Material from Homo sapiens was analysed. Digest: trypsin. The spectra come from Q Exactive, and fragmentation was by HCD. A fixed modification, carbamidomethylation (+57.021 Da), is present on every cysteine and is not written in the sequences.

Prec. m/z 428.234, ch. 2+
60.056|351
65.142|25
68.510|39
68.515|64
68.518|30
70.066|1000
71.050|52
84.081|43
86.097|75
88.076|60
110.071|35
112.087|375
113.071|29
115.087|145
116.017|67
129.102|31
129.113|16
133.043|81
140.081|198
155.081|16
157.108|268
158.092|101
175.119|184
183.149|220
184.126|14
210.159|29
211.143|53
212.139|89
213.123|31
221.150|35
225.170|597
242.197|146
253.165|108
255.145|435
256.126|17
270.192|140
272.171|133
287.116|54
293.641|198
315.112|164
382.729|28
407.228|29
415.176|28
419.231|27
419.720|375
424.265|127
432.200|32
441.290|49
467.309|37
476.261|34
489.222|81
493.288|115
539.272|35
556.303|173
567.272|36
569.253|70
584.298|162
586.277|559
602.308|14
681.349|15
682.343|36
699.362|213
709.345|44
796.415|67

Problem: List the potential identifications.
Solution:
1. RLPGCPR	0.99

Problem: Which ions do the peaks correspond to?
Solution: 70.066 imm(P), 86.097 imm(L/I), 112.087 imm(R-NH3), 129.113 a1, 133.043 imm(C(cam)), 155.081 internal PG, 157.108 y1-H2O, 158.092 y1-NH3, 175.119 y1, 183.149 internal LP-CO, 211.143 internal LP, 242.197 a2, 253.165 b2-NH3, 255.145 y2-NH3, 270.192 b2, 272.171 y2, 293.641 y5(2+), 315.112 internal PGC, 415.176 y3-NH3, 419.231 parent-H2O(2+), 419.720 parent-NH3(2+), 424.265 b4, 432.200 y3, 489.222 y4, 556.303 a5, 567.272 b5-NH3, 569.253 y5-NH3, 584.298 b5, 586.277 y5, 681.349 b6, 699.362 y6

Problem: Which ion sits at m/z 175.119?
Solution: The peak at m/z 175.119 is the ion y1, which here means the last residue (R), charge 1+.

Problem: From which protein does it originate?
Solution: Choriogonadotropin subunit beta variant 1 (CGB1, A6NKQ9), residues 118 to 124; it is shared, with other genes numbering 5.

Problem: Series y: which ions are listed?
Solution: y1, y2, y3, y4, y5 and y6.

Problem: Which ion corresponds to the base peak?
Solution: The m/z 70.066 peak is imm(P), meaning the immonium ion of proline.